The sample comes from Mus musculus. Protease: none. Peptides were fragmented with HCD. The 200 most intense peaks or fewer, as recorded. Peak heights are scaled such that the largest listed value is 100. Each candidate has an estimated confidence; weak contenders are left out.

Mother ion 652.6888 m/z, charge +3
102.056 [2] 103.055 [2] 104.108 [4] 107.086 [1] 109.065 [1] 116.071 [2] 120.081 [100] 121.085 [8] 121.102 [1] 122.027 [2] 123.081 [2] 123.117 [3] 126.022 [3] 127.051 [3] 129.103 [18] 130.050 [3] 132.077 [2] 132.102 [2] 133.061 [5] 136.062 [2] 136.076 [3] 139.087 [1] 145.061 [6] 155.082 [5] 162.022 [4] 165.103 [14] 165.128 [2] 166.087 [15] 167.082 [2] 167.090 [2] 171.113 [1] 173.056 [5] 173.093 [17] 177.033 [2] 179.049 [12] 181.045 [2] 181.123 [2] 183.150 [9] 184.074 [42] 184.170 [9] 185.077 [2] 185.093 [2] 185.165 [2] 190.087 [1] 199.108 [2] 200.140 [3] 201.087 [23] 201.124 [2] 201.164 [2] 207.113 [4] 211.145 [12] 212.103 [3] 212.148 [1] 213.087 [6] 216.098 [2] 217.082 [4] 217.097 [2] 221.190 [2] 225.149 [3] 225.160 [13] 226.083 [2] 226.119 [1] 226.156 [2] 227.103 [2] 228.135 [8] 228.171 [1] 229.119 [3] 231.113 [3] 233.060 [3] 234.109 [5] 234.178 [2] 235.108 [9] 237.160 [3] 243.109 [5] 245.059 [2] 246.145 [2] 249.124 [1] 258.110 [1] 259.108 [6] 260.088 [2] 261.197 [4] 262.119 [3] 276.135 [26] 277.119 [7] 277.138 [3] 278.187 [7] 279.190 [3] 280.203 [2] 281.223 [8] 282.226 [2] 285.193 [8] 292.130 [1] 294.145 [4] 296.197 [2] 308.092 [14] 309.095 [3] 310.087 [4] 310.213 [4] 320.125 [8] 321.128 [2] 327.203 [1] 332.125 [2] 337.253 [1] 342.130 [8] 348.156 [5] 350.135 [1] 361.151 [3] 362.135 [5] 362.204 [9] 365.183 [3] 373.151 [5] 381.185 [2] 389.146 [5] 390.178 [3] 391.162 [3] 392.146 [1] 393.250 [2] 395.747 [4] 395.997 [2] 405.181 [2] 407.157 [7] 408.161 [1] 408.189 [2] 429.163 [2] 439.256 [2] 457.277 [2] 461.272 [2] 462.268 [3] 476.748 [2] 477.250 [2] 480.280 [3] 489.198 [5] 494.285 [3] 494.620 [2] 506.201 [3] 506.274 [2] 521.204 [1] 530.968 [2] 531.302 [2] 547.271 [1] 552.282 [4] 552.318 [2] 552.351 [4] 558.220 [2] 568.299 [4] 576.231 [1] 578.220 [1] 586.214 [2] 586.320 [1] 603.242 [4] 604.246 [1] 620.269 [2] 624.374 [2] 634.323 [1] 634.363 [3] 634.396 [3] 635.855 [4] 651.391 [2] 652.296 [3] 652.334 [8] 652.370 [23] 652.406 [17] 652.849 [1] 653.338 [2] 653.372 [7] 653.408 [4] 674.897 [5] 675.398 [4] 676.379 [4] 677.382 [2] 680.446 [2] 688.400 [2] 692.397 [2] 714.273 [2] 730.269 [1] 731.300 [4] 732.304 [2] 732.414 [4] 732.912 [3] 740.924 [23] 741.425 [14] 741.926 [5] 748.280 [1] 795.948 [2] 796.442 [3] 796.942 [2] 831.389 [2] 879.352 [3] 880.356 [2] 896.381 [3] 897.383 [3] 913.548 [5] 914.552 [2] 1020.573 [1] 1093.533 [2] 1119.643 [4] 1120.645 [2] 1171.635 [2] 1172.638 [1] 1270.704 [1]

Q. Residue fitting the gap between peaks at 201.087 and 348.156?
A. A residue mass of 147.068, that of phenylalanine (F), matches the observed gap of 147.069.

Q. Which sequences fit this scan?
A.
  AEFQPLVEEPKNLVKTN (confidence 0.99)

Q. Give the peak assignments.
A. imm F (120.081), y13(2+) (740.924), b2 (201.087), a2 (173.093), y13(2+) M+1 (741.425), y3 (362.204), imm F M+1 (121.085), y1 (133.061), y2 (234.109), y13(2+) M+2 (741.926), b3 (348.156), y8 (913.548), y13-17(2+) (732.414), int(PLVEE) (568.299), int(PKNLV) (552.351), y2-17 (217.082), y11(2+) (635.855), int(PLV) (310.213), y14-17(2+) (796.442), y13-17(2+) M+1 (732.912), int(PLVE) (439.256), y8(2+) (457.277), y4 (461.272), y14-17(2+) M+1 (796.942), y8 M+1 (914.552), y2-18 (216.098), y10 (1171.635), int(EFQ) (405.181), y12(2+) (692.397), y14-18(2+) (795.948), y6 (688.400), int(PKNLVK) (680.446), imm E (102.056), y10 M+1 (1172.638), y10(2+) (586.320), int(NLV) (327.203), y11 (1270.704)

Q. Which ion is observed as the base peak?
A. The ion at m/z 120.081 is imm F, corresponding to the immonium ion of phenylalanine.

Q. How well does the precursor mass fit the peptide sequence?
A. Calculated m/z: 652.6861; error: +4.2 ppm.

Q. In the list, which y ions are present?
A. y1, y2, y3, y4, y6, y8, y10, y11, y12 and y13.

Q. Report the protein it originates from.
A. Albumin (Alb, P07724), residues 399 to 415.